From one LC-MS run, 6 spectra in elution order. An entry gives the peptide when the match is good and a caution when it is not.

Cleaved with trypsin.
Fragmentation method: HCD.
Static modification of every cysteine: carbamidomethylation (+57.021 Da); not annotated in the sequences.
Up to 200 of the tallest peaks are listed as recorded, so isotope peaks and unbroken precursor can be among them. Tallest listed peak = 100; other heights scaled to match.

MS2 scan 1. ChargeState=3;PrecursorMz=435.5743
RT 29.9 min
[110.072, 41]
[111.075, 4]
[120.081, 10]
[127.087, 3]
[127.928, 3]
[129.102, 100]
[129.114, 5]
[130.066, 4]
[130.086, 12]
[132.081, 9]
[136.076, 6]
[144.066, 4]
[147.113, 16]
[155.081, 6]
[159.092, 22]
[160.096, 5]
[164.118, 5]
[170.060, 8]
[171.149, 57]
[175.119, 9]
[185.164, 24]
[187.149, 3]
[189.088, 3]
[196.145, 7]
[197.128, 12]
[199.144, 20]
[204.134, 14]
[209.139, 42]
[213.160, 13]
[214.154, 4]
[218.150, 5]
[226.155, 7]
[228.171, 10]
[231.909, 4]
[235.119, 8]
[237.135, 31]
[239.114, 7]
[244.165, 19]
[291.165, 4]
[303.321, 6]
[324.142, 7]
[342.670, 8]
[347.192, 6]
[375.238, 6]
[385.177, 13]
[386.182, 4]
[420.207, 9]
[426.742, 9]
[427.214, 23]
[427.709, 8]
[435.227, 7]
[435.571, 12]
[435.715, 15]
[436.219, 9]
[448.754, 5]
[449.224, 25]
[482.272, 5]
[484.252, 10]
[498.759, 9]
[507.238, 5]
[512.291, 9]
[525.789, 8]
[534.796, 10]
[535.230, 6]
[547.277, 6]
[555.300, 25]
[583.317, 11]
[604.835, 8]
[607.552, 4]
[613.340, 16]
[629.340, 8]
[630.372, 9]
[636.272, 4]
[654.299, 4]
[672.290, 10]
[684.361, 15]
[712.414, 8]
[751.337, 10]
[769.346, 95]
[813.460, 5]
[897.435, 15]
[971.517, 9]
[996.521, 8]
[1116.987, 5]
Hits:
1. HVPGTTVTHTVR: 95%
Monoisotopic mass: 1303.6997 Da | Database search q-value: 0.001 | Precursor neutral mass: 1303.701 Da
Ions assigned:
m/z 110.072: imm. H
m/z 111.075: imm. H M+1
m/z 129.114: imm. R
m/z 175.119: y1+
m/z 209.139: a2+
m/z 237.135: b2+
m/z 375.238: y3+
m/z 435.571: p+++
m/z 448.754: y8-H2O++
m/z 512.291: y4+
m/z 525.789: y10-H2O++
m/z 534.796: y10++
m/z 613.340: y5+
m/z 712.414: y6+
m/z 813.460: y7+
m/z 971.517: y9+

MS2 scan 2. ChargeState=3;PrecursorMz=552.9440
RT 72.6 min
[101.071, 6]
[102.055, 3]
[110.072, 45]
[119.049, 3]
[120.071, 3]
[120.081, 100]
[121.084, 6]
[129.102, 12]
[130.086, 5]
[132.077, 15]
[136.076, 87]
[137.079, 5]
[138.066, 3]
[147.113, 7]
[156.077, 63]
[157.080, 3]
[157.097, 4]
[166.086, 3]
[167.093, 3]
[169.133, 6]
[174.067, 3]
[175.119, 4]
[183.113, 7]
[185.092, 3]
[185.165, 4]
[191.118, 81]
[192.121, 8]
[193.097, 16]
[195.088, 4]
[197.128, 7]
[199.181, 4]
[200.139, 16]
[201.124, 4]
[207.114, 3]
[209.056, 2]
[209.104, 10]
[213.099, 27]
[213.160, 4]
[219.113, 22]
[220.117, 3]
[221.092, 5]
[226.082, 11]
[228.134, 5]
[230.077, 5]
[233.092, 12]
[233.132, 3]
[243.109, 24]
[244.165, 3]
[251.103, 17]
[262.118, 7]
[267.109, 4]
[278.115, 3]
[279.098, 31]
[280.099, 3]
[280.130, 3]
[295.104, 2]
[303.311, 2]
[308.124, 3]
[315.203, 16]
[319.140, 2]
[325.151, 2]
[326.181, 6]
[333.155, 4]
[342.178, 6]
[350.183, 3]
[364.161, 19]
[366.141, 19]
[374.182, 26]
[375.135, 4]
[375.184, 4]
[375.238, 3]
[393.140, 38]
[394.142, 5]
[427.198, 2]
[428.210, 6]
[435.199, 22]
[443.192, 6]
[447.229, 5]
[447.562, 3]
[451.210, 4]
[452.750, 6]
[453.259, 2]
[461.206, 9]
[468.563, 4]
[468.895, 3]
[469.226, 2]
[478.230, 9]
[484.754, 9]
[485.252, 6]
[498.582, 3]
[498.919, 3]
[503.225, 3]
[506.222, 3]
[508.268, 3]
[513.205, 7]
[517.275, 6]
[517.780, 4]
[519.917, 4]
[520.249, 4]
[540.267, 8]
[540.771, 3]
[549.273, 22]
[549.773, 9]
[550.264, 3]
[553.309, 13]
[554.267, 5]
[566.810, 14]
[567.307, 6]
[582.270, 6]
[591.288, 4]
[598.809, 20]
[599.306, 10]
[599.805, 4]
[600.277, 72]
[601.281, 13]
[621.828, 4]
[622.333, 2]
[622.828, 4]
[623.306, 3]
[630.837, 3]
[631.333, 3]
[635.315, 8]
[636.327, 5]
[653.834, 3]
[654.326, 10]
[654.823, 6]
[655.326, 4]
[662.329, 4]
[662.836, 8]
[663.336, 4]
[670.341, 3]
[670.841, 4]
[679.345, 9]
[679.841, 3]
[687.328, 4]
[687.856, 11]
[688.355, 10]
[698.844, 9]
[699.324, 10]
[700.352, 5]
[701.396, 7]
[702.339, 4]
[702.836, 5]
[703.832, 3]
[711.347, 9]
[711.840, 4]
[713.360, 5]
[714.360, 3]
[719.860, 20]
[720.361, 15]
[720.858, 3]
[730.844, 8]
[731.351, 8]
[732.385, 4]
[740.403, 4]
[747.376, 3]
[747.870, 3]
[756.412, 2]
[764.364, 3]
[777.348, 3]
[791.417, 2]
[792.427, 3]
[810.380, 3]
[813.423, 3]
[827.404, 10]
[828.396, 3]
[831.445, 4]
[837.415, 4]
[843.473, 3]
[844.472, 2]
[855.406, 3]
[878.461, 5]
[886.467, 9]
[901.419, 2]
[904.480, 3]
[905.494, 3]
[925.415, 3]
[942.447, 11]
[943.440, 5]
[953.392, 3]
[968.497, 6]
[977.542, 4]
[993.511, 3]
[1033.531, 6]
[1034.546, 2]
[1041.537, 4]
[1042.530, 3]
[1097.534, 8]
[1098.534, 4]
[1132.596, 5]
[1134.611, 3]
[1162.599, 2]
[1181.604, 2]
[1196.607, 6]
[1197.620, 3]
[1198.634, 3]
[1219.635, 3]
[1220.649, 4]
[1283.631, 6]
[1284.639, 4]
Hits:
1. AFNQVEIRPEM[Oxidation]LGH: 99%
Monoisotopic mass: 1655.8090 Da | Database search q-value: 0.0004 | Precursor neutral mass: 1655.810 Da
Ions assigned:
m/z 101.071: imm. Q
m/z 102.055: imm. E
m/z 110.072: imm. H
m/z 120.081: imm. F
m/z 121.084: imm. F M+1
m/z 138.066: y1-H2O+
m/z 156.077: y1+
m/z 157.080: y1+ M+1
m/z 191.118: a2+
m/z 192.121: a2+ M+1
m/z 195.088: y2-H2O+
m/z 213.099: y2+
m/z 219.113: b2+
m/z 220.117: b2+ M+1
m/z 326.181: y3+
m/z 333.155: b3+
m/z 342.178: internal-NQV
m/z 428.210: y7++
m/z 452.750: y8-CH4SO++
m/z 484.754: y8++
m/z 485.252: y8++ M+1
m/z 517.275: y9-CH4SO++
m/z 517.780: y9-CH4SO++ M+1
m/z 540.267: y9-H2O++
m/z 540.771: y9-H2O++ M+1
m/z 549.273: y9++
m/z 549.773: y9++ M+1
m/z 566.810: y10-CH4SO++
m/z 567.307: y10-CH4SO++ M+1
m/z 598.809: y10++
m/z 599.306: y10++ M+1
m/z 599.805: y10++ M+2
m/z 630.837: y11-CH4SO++
m/z 631.333: y11-CH4SO++ M+1
m/z 635.315: y6-CH4SO+
m/z 653.834: y11-H2O++
m/z 654.326: y11-NH3++
m/z 654.823: y11-NH3++ M+1
m/z 655.326: y11-NH3++ M+2
m/z 662.836: y11++
m/z 663.336: y11++ M+1
m/z 687.856: y12-CH4SO++
m/z 688.355: y12-CH4SO++ M+1
m/z 711.347: y12-NH3++
m/z 719.860: y12++
m/z 720.361: y12++ M+1
m/z 720.858: y12++ M+2
m/z 791.417: y7-CH4SO+
m/z 855.406: y7+
m/z 968.497: y8+
m/z 1097.534: y9+
m/z 1098.534: y9+ M+1
m/z 1196.607: y10+
m/z 1197.620: y10+ M+1
m/z 1198.634: y10+ M+2

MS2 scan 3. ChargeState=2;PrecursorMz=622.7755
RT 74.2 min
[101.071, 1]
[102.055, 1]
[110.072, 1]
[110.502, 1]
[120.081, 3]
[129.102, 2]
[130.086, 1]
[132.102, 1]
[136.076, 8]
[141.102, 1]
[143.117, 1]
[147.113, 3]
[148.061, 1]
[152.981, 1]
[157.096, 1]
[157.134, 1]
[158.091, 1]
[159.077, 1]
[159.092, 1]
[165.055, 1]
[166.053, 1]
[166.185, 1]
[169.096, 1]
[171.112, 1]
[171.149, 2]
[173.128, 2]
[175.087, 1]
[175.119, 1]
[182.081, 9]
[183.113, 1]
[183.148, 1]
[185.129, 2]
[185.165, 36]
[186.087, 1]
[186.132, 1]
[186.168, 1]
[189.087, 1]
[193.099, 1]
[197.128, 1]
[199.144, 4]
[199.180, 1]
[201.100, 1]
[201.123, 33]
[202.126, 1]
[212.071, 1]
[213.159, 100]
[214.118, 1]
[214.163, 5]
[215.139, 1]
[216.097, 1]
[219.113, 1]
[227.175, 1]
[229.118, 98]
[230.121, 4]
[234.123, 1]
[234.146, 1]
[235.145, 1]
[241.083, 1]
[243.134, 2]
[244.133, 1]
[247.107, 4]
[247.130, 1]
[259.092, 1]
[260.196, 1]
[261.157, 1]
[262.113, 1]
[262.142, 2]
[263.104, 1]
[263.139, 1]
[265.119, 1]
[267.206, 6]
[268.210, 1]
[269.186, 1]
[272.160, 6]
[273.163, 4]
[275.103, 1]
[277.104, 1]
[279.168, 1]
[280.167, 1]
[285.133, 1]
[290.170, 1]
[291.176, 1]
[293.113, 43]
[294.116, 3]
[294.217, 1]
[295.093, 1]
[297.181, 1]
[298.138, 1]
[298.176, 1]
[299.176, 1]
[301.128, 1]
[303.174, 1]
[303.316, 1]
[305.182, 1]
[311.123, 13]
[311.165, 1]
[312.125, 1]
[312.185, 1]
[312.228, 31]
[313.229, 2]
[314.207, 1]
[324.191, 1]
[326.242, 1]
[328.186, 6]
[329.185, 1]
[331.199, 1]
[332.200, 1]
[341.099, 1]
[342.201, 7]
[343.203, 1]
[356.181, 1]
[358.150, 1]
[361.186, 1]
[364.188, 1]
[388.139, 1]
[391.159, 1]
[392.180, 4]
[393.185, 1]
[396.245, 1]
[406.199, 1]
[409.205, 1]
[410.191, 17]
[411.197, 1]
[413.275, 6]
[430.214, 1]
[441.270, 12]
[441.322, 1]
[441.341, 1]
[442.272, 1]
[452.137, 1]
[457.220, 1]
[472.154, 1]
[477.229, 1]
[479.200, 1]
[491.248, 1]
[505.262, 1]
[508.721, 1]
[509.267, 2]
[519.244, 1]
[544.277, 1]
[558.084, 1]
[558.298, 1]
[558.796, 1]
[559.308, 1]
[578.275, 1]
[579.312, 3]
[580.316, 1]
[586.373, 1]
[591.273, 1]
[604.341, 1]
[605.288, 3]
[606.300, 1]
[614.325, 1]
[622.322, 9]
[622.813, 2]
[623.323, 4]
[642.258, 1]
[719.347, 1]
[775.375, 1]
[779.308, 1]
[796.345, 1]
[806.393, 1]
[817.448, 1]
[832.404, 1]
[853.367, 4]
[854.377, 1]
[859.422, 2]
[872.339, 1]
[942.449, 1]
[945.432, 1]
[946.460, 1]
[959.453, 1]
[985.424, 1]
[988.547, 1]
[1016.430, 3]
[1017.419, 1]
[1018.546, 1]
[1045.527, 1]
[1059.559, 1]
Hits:
1. DIYGW[Dioxidation]TGDASK: 40%
Precursor neutral mass: 1243.536 Da
Ions assigned:
m/z 129.102: y1-H2O+
m/z 130.086: y1-NH3+
m/z 136.076: imm. Y
m/z 147.113: y1+
m/z 159.092: imm. W
m/z 201.123: a2+
m/z 202.126: a2+ M+1
m/z 229.118: b2+
m/z 230.121: b2+ M+1
m/z 234.146: y2+
m/z 305.182: y3+
m/z 364.188: a3+
m/z 392.180: b3+
m/z 393.185: b3+ M+1
m/z 477.229: y5+
m/z 508.721: y9++
m/z 578.275: y6+
m/z 796.345: y7+
m/z 853.367: y8+
m/z 854.377: y8+ M+1
m/z 1016.430: y9+

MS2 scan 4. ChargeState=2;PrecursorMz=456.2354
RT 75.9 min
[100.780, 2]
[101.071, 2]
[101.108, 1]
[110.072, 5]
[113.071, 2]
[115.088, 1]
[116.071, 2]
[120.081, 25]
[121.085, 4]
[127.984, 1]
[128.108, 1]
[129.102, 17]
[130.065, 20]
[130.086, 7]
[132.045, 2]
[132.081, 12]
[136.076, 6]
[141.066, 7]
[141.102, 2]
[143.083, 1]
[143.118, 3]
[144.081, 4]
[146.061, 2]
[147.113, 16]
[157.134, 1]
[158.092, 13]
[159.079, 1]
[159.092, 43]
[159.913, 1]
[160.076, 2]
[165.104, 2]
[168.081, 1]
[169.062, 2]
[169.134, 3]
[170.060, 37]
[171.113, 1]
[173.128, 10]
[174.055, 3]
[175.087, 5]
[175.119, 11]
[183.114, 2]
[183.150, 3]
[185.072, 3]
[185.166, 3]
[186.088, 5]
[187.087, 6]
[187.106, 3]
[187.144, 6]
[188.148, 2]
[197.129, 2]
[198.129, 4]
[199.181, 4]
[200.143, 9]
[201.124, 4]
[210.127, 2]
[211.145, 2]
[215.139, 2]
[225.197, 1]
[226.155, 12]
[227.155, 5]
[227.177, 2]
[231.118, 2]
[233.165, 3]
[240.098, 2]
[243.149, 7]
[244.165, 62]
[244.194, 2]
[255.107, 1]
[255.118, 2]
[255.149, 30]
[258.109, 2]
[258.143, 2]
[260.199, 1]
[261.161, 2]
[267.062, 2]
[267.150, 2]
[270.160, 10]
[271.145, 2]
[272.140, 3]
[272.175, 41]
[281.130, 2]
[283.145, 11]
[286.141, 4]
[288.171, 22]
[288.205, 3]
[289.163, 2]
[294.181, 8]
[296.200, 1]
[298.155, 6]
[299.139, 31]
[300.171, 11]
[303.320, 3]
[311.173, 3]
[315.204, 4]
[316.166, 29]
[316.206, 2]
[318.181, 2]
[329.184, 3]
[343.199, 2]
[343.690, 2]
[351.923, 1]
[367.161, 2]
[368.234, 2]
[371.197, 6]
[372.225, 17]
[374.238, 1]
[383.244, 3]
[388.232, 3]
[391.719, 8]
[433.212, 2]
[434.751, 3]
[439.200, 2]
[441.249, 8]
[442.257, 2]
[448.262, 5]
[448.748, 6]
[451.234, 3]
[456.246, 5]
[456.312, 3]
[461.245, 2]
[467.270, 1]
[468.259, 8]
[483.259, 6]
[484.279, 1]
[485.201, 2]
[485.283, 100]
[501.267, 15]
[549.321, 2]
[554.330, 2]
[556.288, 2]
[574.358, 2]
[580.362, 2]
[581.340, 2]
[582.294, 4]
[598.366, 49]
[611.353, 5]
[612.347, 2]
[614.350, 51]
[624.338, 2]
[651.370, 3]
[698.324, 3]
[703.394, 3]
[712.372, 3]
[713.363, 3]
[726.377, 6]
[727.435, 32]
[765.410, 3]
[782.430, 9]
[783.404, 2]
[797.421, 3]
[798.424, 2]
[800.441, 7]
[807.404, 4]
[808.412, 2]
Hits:
1. NADGIFFK: 80%
Precursor neutral mass: 910.456 Da
Ions assigned:
m/z 101.108: imm. K
m/z 120.081: imm. F
m/z 121.085: imm. F M+1
m/z 129.102: y1-H2O+
m/z 130.086: y1-NH3+
m/z 147.113: y1+
m/z 158.092: a2+
m/z 169.062: b2-NH3+
m/z 186.088: b2+
m/z 294.181: y2+
m/z 441.249: y3+
m/z 442.257: y3+ M+1
m/z 554.330: y4+
m/z 611.353: y5+
m/z 726.377: y6+
m/z 797.421: y7+
m/z 798.424: y7+ M+1

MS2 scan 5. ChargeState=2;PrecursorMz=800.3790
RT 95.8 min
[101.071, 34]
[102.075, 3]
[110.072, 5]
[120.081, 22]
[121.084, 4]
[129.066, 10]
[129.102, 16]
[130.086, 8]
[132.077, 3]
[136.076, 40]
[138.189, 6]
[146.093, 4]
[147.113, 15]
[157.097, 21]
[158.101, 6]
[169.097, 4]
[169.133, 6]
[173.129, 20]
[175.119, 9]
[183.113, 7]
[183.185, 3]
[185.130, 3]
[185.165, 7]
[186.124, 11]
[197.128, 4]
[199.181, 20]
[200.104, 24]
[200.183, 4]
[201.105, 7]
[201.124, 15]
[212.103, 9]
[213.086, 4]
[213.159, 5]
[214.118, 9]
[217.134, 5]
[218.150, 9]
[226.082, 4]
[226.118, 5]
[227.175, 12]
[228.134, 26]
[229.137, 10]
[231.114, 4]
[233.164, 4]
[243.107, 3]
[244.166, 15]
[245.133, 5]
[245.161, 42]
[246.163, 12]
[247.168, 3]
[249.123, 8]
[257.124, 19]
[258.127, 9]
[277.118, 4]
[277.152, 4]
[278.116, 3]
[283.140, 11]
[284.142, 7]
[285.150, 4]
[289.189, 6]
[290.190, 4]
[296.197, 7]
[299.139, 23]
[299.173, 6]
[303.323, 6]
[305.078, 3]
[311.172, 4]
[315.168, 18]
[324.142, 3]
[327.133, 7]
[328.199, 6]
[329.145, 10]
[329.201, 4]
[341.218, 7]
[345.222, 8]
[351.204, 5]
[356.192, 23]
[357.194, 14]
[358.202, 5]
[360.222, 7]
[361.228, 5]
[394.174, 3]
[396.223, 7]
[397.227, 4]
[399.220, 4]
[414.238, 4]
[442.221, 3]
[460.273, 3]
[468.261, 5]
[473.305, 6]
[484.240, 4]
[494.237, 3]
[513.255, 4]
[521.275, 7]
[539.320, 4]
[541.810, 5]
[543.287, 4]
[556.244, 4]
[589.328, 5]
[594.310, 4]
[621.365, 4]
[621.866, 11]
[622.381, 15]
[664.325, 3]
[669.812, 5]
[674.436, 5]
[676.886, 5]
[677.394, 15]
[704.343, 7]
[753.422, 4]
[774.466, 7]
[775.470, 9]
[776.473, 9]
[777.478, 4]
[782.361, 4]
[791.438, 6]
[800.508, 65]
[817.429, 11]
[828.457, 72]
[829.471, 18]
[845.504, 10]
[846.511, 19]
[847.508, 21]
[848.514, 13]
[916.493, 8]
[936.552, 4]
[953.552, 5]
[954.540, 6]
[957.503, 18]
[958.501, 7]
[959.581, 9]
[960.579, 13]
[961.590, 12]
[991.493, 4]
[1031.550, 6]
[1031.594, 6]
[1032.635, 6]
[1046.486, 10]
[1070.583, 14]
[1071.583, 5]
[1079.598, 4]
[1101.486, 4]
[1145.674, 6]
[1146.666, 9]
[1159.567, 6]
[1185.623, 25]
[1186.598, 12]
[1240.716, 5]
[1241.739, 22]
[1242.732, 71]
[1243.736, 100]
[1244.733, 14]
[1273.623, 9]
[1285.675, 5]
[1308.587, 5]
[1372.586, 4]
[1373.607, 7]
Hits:
1. YYNQDVLDELEAK: 90%
Monoisotopic mass: 1598.7464 Da | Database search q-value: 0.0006 | Precursor neutral mass: 1598.743 Da
Ions assigned:
m/z 101.071: imm. Q
m/z 102.075: imm. Q M+1
m/z 129.102: y1-H2O+
m/z 130.086: y1-NH3+
m/z 136.076: imm. Y
m/z 147.113: y1+
m/z 201.124: y2-NH3+
m/z 218.150: y2+
m/z 299.139: a2+
m/z 327.133: b2+
m/z 460.273: y4+
m/z 704.343: y6+
m/z 817.429: y7+
m/z 916.493: y8+
m/z 1159.567: y10+
m/z 1273.623: y11+

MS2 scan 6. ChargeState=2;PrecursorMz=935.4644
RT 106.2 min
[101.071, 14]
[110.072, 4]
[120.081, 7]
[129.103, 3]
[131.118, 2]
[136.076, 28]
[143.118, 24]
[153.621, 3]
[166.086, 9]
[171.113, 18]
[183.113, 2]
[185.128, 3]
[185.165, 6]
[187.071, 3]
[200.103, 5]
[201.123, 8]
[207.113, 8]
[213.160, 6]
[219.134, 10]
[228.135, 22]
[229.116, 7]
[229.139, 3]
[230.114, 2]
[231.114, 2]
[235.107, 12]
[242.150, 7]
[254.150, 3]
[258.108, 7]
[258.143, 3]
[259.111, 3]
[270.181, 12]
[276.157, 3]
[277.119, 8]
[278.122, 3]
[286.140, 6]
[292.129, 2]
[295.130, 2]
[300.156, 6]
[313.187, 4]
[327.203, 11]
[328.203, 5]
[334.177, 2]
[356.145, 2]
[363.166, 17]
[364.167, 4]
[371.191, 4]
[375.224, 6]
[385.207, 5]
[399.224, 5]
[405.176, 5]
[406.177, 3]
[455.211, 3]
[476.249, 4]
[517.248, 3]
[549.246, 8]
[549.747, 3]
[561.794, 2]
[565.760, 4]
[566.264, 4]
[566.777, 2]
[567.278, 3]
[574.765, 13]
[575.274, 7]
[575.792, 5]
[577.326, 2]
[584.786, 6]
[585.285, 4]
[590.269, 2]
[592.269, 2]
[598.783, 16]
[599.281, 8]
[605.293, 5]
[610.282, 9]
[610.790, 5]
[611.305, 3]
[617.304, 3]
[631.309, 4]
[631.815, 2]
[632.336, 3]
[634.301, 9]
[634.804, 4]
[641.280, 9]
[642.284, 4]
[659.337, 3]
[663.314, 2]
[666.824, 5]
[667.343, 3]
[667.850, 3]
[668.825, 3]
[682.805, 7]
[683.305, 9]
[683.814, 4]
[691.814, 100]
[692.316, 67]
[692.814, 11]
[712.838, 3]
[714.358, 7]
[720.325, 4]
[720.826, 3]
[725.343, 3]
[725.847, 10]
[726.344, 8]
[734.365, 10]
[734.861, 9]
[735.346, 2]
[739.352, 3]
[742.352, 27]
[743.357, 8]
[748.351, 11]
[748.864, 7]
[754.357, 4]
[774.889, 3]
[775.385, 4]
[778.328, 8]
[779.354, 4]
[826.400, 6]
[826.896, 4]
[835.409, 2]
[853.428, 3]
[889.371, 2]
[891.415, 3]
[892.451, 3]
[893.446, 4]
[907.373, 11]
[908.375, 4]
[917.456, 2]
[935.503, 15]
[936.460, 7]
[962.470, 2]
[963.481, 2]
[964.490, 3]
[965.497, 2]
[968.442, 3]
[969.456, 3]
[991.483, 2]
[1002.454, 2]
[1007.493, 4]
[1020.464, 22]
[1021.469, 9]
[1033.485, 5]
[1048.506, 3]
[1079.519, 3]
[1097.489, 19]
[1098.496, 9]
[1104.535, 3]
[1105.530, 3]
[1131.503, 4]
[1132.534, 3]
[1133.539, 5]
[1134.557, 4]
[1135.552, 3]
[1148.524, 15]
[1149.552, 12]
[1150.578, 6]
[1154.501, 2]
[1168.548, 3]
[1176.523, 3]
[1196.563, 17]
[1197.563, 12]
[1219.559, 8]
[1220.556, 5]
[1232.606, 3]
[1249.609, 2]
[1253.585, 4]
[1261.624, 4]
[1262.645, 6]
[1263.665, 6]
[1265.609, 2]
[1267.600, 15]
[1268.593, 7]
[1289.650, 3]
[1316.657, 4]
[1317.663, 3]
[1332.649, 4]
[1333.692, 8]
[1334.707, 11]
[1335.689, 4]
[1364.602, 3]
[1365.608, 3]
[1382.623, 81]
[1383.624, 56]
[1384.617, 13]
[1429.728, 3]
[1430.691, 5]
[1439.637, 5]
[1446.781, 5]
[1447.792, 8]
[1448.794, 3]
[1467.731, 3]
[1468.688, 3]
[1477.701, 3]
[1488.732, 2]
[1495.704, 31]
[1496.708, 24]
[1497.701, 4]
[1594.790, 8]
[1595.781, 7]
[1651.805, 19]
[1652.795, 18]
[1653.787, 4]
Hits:
1. YAQIEHPEEVADLVGIS: 99%
Monoisotopic mass: 1868.9156 Da | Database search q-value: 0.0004 | Precursor neutral mass: 1868.914 Da
Ions assigned:
m/z 101.071: imm. Q
m/z 110.072: imm. H
m/z 136.076: imm. Y
m/z 143.118: internal-VA-CO
m/z 171.113: internal-VA
m/z 185.165: internal-LV-CO
m/z 187.071: internal-AD
m/z 200.103: internal-AQ
m/z 201.123: y2-H2O+
m/z 207.113: a2+
m/z 213.160: internal-LV
m/z 219.134: y2+
m/z 235.107: b2+
m/z 242.150: internal-QI
m/z 258.143: y3-H2O+
m/z 270.181: internal-LVG
m/z 276.157: y3+
m/z 286.140: internal-VAD
m/z 300.156: internal-EVA
m/z 313.187: internal-AQI
m/z 356.145: internal-PEE
m/z 363.166: b3+
m/z 364.167: b3+ M+1
m/z 371.191: internal-QIE
m/z 375.224: y4+
m/z 385.207: internal-DLVG
m/z 399.224: internal-VADL
m/z 455.211: internal-PEEV
m/z 476.249: b4+
m/z 549.246: b9++
m/z 549.747: b9++ M+1
m/z 590.269: b10-NH3++
m/z 598.783: b10++
m/z 599.281: b10++ M+1
m/z 605.293: b5+
m/z 634.301: b11++
m/z 634.804: b11++ M+1
m/z 641.280: internal-PEEVAD
m/z 642.284: internal-PEEVAD M+1
m/z 682.805: b12-H2O++
m/z 683.305: b12-NH3++
m/z 691.814: b12++
m/z 692.316: b12++ M+1
m/z 692.814: b12++ M+2
m/z 714.358: a6+
m/z 739.352: b13-H2O++
m/z 742.352: b6+
m/z 743.357: b6+ M+1
m/z 748.351: b13++
m/z 826.400: b15++
m/z 826.896: b15++ M+1
m/z 968.442: b8+
m/z 1097.489: b9+
m/z 1098.496: b9+ M+1
m/z 1196.563: b10+
m/z 1197.563: b10+ M+1
m/z 1267.600: b11+
m/z 1268.593: b11+ M+1
m/z 1364.602: b12-H2O+
m/z 1365.608: b12-NH3+
m/z 1382.623: b12+
m/z 1383.624: b12+ M+1
m/z 1384.617: b12+ M+2
m/z 1477.701: b13-H2O+
m/z 1495.704: b13+
m/z 1496.708: b13+ M+1
m/z 1497.701: b13+ M+2
m/z 1594.790: b14+
m/z 1595.781: b14+ M+1
m/z 1651.805: b15+
m/z 1652.795: b15+ M+1
m/z 1653.787: b15+ M+2